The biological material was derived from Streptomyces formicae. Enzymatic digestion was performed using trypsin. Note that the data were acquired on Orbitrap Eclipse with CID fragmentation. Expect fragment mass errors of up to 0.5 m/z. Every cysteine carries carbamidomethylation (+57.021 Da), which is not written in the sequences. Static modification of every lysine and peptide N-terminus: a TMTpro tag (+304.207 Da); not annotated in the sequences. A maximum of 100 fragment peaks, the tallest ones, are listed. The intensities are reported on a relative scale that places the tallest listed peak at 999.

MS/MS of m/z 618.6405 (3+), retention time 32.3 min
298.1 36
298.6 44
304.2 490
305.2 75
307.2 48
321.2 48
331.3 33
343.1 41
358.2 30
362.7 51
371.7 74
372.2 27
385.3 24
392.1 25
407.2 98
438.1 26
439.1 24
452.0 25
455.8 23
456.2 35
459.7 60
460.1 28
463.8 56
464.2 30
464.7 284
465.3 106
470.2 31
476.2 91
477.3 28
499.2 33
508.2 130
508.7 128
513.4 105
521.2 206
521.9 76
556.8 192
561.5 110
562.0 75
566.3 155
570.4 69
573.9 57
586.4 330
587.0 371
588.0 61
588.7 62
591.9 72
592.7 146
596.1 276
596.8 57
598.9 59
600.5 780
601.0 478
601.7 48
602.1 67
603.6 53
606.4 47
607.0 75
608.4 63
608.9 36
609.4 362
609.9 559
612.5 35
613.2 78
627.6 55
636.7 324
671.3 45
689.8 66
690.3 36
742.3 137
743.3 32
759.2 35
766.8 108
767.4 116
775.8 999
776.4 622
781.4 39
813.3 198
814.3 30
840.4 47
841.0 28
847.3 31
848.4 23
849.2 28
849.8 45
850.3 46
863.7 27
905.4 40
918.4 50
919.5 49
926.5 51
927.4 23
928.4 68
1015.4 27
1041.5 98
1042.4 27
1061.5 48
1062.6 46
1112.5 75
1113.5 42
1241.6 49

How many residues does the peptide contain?
It contains 14 residues.

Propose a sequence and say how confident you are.
- AHTQADLAEHGDER | 0.99

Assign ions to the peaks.
304.2 [y2]; 407.2 [y7²⁺ or b5²⁺]; 464.7 [b6²⁺]; 476.2 [y4]; 477.3 [y4 M+1]; 513.4 [b2]; 521.2 [y9²⁺ or b7²⁺]; 556.8 [y10²⁺ or b8²⁺]; 586.4 [a3]; 596.1 [y5-NH3 or b3-H2O]; 613.2 [y5]; 742.3 [y6 or b4]; 766.8 [b12-H2O²⁺]; 775.8 [b12²⁺]; 813.3 [y7 or b5]; 926.5 [y8]; 927.4 [y8 M+1]; 928.4 [b6]; 1041.5 [y9 or b7]; 1241.6 [b9]

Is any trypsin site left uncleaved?
No site was missed.

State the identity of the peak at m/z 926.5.
The signal at m/z 926.5 corresponds to y8, namely the last 8 residues (LAEHGDER), charge 1+.